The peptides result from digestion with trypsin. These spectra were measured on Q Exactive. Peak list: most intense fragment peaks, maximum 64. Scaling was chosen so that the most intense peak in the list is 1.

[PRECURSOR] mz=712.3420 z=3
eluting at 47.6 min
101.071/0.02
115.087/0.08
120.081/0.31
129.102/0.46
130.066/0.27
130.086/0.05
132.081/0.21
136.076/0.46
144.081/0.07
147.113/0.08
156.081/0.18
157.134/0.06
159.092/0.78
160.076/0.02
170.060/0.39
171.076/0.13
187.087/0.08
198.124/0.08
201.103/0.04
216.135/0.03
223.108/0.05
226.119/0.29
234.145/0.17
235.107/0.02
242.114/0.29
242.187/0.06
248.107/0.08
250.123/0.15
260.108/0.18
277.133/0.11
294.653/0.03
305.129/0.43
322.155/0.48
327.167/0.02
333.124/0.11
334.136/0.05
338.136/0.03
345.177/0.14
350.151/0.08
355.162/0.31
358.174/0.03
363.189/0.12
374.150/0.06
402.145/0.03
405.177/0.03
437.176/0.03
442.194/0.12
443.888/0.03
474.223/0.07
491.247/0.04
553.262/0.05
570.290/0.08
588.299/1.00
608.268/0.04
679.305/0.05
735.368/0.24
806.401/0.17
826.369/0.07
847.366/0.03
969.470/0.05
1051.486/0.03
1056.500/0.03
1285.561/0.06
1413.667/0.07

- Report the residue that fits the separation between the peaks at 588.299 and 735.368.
  Observed 147.069, residue mass 147.068, matched to phenylalanine (F).

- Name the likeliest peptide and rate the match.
  WYSTAIKNDSYAFPQESK (very strong, 99%)

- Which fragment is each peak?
  101.07 = imm. Q | 120.08 = imm. F | 129.10 = y1-H2O | 130.09 = y1-NH3 | 136.08 = imm. Y | 147.11 = y1 | 159.09 = imm. W | 198.12 = internal PQ-CO | 216.14 = y2-H2O | 226.12 = internal PQ | 234.15 = y2 | 235.11 = internal YA | 242.19 = internal IK | 294.65 = y5++ | 322.16 = a2 | 345.18 = y3-H2O | 350.15 = b2 | 355.16 = internal PQE | 358.17 = internal KND | 363.19 = y3 | 442.19 = internal PQES | 474.22 = y4-NH3 | 491.25 = y4 | 570.29 = y5-H2O | 588.30 = y5 | 735.37 = y6 | 806.40 = y7 | 969.47 = y8 | 1056.50 = y9 | 1285.56 = y11 | 1413.67 = y12

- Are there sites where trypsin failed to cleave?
  Yes: after K7 (1 in all).

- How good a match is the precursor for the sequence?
  Theoretical m/z = 712.3409, thus error = +1.6 ppm.

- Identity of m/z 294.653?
  The peak at m/z 294.653 is the ion y5++, which here means the last 5 residues (PQESK), charge 2+.